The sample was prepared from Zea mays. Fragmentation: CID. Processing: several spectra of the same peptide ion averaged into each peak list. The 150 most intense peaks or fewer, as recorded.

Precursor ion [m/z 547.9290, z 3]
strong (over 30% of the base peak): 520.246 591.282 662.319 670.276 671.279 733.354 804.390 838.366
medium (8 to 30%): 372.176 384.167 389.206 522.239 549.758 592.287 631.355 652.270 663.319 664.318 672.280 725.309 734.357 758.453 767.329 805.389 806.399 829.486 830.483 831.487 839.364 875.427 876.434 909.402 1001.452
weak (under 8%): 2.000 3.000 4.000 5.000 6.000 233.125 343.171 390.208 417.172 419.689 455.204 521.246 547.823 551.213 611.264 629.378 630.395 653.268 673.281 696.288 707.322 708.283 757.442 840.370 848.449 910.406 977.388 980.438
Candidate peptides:
1. MPAAPSDPAAAAAMVDR 99%
Order not fixed by the main ion series: M1-D7, V15-R17
Explained peaks:
y3 389.206
y4 520.246
y5 591.282
y6 662.319
y7 733.354
y8 804.390
y9 875.427
b7 670.276
b8 767.329
b9 838.366
b10 909.402
b11 980.438
b7-H2O 652.270
internal AMVD 417.172
y3 iso1 390.208
y4 iso1 521.246
y5 iso1 592.287
b7-H2O iso1 653.268
y6 iso1 663.319
y6 iso2 664.318
b7 iso1 671.279
b7 iso2 672.280
b7 iso3 673.281
y7 iso1 734.357
y8 iso1 805.389
y8 iso2 806.399
b9 iso1 839.364
b9 iso2 840.370
y9 iso1 876.434
b10 iso1 910.406